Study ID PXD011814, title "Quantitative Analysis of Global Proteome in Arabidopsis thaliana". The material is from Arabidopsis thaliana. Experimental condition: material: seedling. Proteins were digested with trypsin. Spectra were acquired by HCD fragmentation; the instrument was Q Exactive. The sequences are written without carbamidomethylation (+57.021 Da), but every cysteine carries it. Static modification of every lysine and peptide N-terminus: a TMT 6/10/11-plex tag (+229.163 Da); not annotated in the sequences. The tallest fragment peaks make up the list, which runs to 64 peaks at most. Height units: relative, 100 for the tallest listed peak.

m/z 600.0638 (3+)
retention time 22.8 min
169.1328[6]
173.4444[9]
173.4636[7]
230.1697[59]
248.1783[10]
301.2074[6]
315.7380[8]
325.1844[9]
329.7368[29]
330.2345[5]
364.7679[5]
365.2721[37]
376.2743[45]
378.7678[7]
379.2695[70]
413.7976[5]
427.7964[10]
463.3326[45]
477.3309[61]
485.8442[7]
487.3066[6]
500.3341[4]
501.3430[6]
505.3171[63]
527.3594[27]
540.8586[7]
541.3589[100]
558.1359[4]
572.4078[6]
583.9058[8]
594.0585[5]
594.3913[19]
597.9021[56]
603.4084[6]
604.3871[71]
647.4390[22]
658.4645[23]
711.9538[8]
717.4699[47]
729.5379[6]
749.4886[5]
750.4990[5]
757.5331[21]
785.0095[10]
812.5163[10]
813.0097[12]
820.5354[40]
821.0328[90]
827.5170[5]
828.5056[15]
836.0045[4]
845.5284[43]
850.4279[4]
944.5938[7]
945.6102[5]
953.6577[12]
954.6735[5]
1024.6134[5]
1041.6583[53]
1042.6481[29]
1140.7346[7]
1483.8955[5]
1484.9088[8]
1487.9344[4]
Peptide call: AKVPVQLVEK - near certain
PTMs: only the fixed ones; Calculated monoisotopic mass: 1797.1696 Da; Explained intensity: 66%; Backbone bonds with an ion: 9 of 9; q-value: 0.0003; Residues whose order the peaks leave open: none
Fragment annotation:
b6²⁺: 541.3589
y3: 604.3871
b3²⁺: 379.2695
y2: 505.3171
b5²⁺: 477.3309
tag ion: 230.1697
b7²⁺: 597.9021
y7: 1041.6583
y4: 717.4699
y1: 376.2743
y5: 845.5284
b2²⁺: 329.7368
b2: 658.4645
b8²⁺: 647.4390
b3: 757.5331
p-NH3³⁺: 594.3913
y5-NH3: 828.5056
b5: 953.6577
b4²⁺: 427.7964
internal PVQ: 325.1844
b9²⁺: 711.9538
y6: 944.5938
a3: 729.5379
b1: 301.2074
y2-H2O: 487.3066
p-H2O³⁺: 594.0585
y7-NH3: 1024.6134
y5-H2O: 827.5170
y9²⁺: 749.4886